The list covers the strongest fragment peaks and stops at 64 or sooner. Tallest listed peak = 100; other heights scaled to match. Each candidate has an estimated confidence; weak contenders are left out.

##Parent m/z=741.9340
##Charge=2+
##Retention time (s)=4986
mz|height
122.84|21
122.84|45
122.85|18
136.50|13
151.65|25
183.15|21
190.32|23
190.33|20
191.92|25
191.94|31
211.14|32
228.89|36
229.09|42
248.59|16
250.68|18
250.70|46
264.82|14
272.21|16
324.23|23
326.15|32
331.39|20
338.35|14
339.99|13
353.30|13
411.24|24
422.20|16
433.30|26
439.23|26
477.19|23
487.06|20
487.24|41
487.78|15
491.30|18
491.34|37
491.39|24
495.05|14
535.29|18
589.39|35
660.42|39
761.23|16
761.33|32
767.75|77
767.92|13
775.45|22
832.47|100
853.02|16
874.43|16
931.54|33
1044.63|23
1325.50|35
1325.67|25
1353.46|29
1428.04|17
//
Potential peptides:
  NNPILVGDAGVGK[TMT6plex]: fairly high, 90%
Modifications: a TMT 6/10/11-plex tag on K13
Precursor error: +8.7 ppm
Intensity explained: 33%
Backbone bonds with an ion: 9 of 12
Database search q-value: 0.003
Precursor neutral mass: 1481.853 Da
Assignments: b2 at 229.09, int. PIL at 324.23, b3 at 326.15, a4 at 411.24, b4-NH3 at 422.20, y2 at 433.30, b4 at 439.23, b5-NH3 at 535.29, y4 at 589.39, y5 at 660.42, y6 at 775.45, y7 at 832.47, y8 at 931.54, y9 at 1044.63

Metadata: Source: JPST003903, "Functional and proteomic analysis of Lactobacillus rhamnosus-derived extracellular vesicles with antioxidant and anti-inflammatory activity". The sample was prepared from Lacticaseibacillus rhamnosus. Vesicles lysed in 8 M urea, reduced with DTT, alkylated with iodoacetamide, trypsin digested, C18 desalted, TMT 6-plex labelled and pooled; nano-LC on PepMap C18 50 cm, 180 min gradient, Orbitrap Exploris 480. Sample details: strain: BS-Pro-8 (KCTC 15876BP); material: bacterial vesicles (extracellular vesicles and cell-derived vesicles, pooled); method: TMT 6-plex, nano-LC C18, Orbitrap Exploris 480; tmt channels: extracellular vesicles and cell-derived vesicles. Enzymatic digestion was performed using trypsin. Precursor fragmentation: HCD.